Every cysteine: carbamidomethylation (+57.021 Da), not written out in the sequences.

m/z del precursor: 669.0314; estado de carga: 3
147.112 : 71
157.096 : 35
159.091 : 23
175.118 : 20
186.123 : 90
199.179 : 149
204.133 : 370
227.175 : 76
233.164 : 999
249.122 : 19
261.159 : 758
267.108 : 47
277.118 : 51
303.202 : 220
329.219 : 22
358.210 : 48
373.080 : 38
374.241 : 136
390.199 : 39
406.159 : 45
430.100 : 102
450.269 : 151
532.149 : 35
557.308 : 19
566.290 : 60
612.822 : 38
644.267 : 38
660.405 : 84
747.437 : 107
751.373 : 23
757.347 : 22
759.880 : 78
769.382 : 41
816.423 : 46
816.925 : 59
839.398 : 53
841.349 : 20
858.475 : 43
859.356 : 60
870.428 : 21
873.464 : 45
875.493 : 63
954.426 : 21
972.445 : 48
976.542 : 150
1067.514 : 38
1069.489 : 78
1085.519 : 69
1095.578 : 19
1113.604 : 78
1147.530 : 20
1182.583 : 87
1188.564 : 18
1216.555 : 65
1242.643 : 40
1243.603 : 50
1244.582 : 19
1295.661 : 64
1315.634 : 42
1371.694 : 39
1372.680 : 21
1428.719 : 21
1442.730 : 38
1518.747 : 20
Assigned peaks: 147.112 -> y1; 204.133 -> y2; 303.202 -> y3; 450.269 -> y4; 660.405 -> y6; 747.437 -> y7; 875.493 -> y8; 976.542 -> y9; 1113.604 -> y10; 557.308 -> y10^2+; 1242.643 -> y11; 1371.694 -> y12; 1518.747 -> y13; 759.880 -> y13^2+; 816.423 -> y14^2+; 261.159 -> b2; 374.241 -> b3; 1442.730 -> b12; 186.123 -> y2-18; 858.475 -> y8-17; 612.822 -> y11-18^2+; 751.373 -> y13-17^2+; 233.164 -> a2; 157.096 -> int(VG); 199.179 -> int(II-28); 227.175 -> int(II); 249.122 -> int(FE-28); 267.108 -> int(EH); 277.118 -> int(FE); 358.210 -> int(PIF); 390.199 -> int(IFE); 406.159 -> int(FEE); 816.925 -> y14^2+ iso1
Proposed peptide: LFIIFEEHTQSPIFVGK (prob. 50%); or LFIIFEEHTQSPLFVGK (prob. 50%)
The I/L forms fit the peaks equally well.
Observed mass: 2004.072 Da

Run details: For digestion, trypsin was used. Instrument of acquisition: Q Exactive Plus.